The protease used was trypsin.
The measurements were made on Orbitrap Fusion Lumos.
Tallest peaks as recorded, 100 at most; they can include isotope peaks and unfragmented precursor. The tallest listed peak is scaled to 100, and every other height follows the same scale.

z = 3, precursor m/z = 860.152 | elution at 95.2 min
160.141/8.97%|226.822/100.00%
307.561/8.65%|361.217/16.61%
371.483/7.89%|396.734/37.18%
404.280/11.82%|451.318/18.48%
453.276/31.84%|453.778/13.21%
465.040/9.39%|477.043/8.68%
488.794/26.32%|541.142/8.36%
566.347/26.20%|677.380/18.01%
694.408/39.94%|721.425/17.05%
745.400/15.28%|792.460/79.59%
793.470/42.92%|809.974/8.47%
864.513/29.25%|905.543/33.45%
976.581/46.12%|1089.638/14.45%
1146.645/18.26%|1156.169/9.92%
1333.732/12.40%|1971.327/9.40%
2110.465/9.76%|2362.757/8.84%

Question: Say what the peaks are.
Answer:
  404.280 b(1)
  451.318 y(1)
  566.347 y(2)
  677.380 y(3)-NH3
  694.408 y(3)
  721.425 b(4)
  745.400 y(11)++
  792.460 b(5)
  793.470 b(5) 13C
  864.513 y(5)
  905.543 b(6)
  976.581 b(7)
  1089.638 y(7)
  1146.645 y(8)
  1333.732 b(10)

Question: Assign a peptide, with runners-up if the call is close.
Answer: [TMTpro]-VCTLALALEDVGPQAVQDK[TMTpro] [high, 99%]